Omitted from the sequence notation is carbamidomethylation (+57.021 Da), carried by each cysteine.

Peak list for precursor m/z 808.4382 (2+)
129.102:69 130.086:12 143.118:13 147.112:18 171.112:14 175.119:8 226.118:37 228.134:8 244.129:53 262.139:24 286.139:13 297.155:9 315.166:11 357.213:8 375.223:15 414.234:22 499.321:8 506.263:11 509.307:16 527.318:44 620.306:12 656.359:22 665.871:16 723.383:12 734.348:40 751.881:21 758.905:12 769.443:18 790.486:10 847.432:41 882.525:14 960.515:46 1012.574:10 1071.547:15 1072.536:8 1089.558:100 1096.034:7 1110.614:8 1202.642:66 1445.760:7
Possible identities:
1. VADKIQ(+0.98)LINNMLDK (0.99)
Modified residues: deamidation on Q6
Molecular formula: C70H122N18O23S
Precursor error: -2.0 ppm
Source protein: Phosphoglycerate kinase 1 (PGK1, P00558)
Location: 217-230
Species: Homo sapiens
Precursor neutral mass: 1614.862 Da
Peak identities: 129.102 = y1-H2O+, 130.086 = y1-NH3+, 143.118 = a2+, 147.112 = y1+, 171.112 = b2+, 228.134 = int. IN, 244.129 = y2-H2O+, 262.139 = y2+, 286.139 = b3+, 315.166 = int. ADK, 357.213 = y3-H2O+, 375.223 = y3+, 414.234 = b4+, 499.321 = a5+, 506.263 = y4+, 509.307 = b5-H2O+, 527.318 = b5+, 620.306 = y5+, 656.359 = b6+, 665.871 = y11++, 723.383 = y12++, 734.348 = y6+, 758.905 = y13++, 769.443 = b7+, 847.432 = y7+, 882.525 = b8+, 960.515 = y8+, 1071.547 = y9-H2O+, 1072.536 = y9-NH3+, 1089.558 = y9+, 1110.614 = b10+, 1202.642 = y10+, 1445.760 = y12+

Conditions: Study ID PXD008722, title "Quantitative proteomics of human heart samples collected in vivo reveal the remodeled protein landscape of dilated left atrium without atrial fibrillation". Organism(s): Homo sapiens. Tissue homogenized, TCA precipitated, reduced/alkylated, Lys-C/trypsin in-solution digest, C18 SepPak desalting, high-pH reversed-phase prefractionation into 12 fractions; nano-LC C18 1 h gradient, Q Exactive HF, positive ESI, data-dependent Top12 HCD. Experimental condition: material: right atrium biopsy; clinical group: mitral valve regurgitation; fraction: 2. The protease here was trypsin. These are HCD spectra.